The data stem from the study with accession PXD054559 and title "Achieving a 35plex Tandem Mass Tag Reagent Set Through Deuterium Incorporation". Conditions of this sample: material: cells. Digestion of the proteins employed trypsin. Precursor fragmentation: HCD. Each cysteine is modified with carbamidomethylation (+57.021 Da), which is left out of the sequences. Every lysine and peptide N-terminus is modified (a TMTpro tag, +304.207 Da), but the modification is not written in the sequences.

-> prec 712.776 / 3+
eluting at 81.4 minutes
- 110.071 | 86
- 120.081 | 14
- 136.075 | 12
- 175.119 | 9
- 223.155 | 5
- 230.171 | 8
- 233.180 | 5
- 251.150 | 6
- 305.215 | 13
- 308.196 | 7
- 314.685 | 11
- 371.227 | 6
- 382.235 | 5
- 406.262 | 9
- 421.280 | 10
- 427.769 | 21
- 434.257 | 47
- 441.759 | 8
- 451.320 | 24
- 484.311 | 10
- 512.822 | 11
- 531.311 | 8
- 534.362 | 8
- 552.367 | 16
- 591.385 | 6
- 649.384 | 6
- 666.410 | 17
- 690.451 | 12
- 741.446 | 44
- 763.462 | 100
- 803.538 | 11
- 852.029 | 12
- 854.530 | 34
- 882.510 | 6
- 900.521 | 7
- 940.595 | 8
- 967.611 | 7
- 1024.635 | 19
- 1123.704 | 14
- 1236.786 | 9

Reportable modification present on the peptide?
None to report.

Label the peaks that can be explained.
110.07,Imm-H
223.16,LH-CO internal
251.15,LH internal
305.22,cleaved tag
308.20,PPL internal
382.24,y4^2
406.26,a1
421.28,PPLL internal
434.26,b1
441.76,y5-H2O^2
451.32,y1
531.31,b2
534.36,y2-H2O
552.37,y2
591.39,PPLLLG internal
649.38,y3-NH3
666.41,y3
741.45,b4
763.46,y4
852.03,y13^2
854.53,b5
882.51,y5-H2O
900.52,y5
967.61,b6
1024.64,b7
1123.70,b8
1236.79,b9

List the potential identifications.
  EPPLLLGVLHPNTK, probability 0.99